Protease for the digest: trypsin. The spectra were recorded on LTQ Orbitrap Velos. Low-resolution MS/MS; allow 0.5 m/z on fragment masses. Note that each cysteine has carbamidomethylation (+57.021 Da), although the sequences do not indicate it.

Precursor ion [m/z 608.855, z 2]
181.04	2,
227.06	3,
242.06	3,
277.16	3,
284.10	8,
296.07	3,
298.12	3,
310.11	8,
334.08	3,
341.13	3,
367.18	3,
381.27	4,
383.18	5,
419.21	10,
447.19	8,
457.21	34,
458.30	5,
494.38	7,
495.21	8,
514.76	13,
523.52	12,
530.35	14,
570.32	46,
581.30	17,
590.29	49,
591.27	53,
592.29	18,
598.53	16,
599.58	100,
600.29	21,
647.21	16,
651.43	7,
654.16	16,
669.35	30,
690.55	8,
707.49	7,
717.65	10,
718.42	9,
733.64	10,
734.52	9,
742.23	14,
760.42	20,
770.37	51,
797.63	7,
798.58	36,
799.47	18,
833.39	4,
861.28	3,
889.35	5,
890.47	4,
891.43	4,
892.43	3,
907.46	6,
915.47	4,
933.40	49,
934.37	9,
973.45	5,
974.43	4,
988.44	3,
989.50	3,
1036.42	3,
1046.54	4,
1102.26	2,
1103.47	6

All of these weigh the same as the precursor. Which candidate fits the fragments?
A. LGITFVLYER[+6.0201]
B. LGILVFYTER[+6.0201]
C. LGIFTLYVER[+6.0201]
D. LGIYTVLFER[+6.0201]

Candidate D. The b and y ions that match come to 9 for A, 9 for B, 9 for C and 16 for D.

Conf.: near certain, 99%
Labelled peaks: y1 (181.04), b3 (284.10), y2 (310.11), a4 (419.21), b4 (447.19), y3 (457.21), y3 M+1 (458.30), y8-H2O²⁺ (514.76), b5-H2O (530.35), y4 (570.32), parent-H2O²⁺ (599.58), b6 (647.21), y5-H2O (651.43), y5 (669.35), b7 (760.42), y6 (770.37), b8 (907.46), y7-H2O (915.47), y7 (933.40), y7 M+1 (934.37), b9 (1036.42), y8 (1046.54)